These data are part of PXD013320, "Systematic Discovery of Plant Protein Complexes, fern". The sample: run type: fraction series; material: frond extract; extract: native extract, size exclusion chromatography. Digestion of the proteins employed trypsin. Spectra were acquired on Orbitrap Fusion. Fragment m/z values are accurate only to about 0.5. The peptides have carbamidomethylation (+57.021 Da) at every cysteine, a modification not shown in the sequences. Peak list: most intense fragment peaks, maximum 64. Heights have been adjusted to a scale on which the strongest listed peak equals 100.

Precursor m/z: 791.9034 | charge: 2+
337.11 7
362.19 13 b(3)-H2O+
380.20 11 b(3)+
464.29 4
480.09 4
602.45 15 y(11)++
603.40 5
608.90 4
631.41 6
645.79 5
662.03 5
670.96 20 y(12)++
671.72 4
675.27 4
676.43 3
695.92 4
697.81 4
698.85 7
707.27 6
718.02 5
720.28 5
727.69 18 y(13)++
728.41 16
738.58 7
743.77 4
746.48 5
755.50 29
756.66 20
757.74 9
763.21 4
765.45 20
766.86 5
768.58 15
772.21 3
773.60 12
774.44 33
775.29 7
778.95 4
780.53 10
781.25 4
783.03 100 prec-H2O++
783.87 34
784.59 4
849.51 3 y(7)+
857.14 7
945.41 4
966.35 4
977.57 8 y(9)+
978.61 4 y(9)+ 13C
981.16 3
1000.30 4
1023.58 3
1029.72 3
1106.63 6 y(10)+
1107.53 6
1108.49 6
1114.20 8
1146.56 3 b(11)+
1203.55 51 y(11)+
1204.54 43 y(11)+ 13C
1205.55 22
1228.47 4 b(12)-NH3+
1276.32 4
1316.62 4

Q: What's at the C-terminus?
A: Arginine [R].

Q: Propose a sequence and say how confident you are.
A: EIHPEGAVNAQVYR
Match confidence: confident